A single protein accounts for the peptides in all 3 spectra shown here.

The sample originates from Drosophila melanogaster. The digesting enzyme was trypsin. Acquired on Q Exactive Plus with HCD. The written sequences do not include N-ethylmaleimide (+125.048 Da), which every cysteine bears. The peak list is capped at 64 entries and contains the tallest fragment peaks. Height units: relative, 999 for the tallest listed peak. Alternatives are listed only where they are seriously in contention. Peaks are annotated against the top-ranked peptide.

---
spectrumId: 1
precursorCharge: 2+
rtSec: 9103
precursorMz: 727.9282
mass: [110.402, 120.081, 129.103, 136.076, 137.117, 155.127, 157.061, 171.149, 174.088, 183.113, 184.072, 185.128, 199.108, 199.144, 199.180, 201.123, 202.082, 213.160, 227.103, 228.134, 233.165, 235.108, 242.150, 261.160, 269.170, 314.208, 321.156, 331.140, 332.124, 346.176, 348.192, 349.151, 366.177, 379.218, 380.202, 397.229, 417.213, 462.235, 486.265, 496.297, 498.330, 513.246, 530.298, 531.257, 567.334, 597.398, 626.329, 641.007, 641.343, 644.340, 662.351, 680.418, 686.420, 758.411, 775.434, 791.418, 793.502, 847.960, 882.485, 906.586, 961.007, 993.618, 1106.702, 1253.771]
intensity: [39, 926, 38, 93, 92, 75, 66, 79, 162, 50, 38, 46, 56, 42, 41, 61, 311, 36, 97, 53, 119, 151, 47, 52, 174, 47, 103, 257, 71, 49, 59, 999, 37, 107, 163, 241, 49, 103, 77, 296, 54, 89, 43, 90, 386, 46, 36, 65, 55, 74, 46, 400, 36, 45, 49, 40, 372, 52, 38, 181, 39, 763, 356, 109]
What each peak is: immonium F (120.081), y1-H2O (137.117), y1 (155.127), a2 (174.088), int. IS-H2O (183.113), b2-H2O (184.072), int. LA (185.128), int. IS (201.123), b2 (202.082), int. VQ (228.134), int. FI-CO (233.165), int. SF (235.108), int. FI (261.160), y2 (269.170), int. ISL (314.208), a3 (321.156), b3-H2O (331.140), b3-NH3 (332.124), int. SFI (348.192), b3 (349.151), y3-H2O (379.218), y3-NH3 (380.202), y3 (397.229), b4 (462.235), y4 (496.297), b5-H2O (531.257), y5 (567.334), b6-H2O (644.340), b6 (662.351), y6 (680.418), b7-NH3 (758.411), b7 (775.434), y7 (793.502), y8 (906.586), y9 (993.618), y10 (1106.702), y11 (1253.771)
Peptide candidates: {"NSFISLLLAVQNK[+8.0142]": 0.99}

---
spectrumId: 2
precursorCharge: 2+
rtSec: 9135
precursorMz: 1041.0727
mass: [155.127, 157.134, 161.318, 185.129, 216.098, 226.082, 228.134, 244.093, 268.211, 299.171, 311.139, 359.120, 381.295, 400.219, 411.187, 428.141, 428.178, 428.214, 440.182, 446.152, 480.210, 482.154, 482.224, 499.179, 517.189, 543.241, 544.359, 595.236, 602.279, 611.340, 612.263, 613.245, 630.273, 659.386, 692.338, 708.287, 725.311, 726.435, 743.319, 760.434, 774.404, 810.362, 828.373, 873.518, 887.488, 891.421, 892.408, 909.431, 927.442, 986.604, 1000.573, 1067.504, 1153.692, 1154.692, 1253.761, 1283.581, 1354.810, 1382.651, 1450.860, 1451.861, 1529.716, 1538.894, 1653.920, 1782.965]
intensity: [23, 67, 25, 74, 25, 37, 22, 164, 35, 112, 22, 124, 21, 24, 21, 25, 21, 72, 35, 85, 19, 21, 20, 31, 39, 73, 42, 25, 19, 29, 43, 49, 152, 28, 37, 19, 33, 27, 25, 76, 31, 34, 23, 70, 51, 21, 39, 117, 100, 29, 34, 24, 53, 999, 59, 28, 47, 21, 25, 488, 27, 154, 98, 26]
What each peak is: y1 (155.127), a2 (157.134), b2 (185.129), int. NE-CO (216.098), int. NE-H2O (226.082), int. IN (228.134), int. NE (244.093), y2 (268.211), b3 (299.171), int. NED (359.120), y3 (381.295), a4 (400.219), b4-NH3 (411.187), b4 (428.214), int. NEDS (446.152), b5 (543.241), y4 (544.359), a6 (602.279), int. PALLTD (611.340), b6-H2O (612.263), b6-NH3 (613.245), b6 (630.273), y5 (659.386), y13^2 (726.435), y6 (760.434), b8-H2O (810.362), b8 (828.373), y7 (873.518), b9-H2O (909.431), b9 (927.442), y8 (986.604), y10 (1154.692), y11 (1253.761), y12 (1354.810), y13 (1451.861), y14 (1538.894), y15 (1653.920), y16 (1782.965)
Peptide candidates: {"AINEDSPTVPALLTDYILK[+8.0142]": 0.99}

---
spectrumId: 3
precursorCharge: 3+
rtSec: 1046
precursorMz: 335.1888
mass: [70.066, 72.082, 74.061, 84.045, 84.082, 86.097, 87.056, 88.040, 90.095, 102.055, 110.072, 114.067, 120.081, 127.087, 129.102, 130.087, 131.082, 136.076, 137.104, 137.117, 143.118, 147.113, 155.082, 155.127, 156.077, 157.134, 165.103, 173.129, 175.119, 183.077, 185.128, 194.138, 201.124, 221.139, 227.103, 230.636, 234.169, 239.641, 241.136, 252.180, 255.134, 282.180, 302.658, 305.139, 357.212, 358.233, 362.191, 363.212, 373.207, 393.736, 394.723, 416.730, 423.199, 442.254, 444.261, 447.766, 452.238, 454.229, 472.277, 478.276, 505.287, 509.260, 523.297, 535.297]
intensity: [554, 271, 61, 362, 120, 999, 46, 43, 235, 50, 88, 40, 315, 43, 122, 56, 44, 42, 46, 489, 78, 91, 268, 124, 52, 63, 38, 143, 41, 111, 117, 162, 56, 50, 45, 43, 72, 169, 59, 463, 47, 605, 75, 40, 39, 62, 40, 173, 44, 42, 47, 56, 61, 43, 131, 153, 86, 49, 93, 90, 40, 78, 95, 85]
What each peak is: immonium P (70.066), immonium E-H2O (84.045), immonium E (102.055), immonium F (120.081), y1-H2O (137.117), y1 (155.127), b2 (194.138), y4-H2O^2 (230.636), y2-H2O (234.169), y4^2 (239.641), y2 (252.180), b5-NH3^2 (255.134), y3-H2O (363.212), b4-NH3 (452.238), y4 (478.276), b5-NH3 (509.260), y5 (535.297)
Peptide candidates: {"GK[+8.0142]FQGPEPK[+8.0142]": 0.90}

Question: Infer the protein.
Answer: LD08195p (Unc-76, Q9W525).

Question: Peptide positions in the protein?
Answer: NSFISLLLAVQNK (391-403), GKFQGPEPK (414-422), AINEDSPTVPALLTDYILK (451-469).

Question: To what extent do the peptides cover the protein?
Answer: 41 out of 474 residues (9%).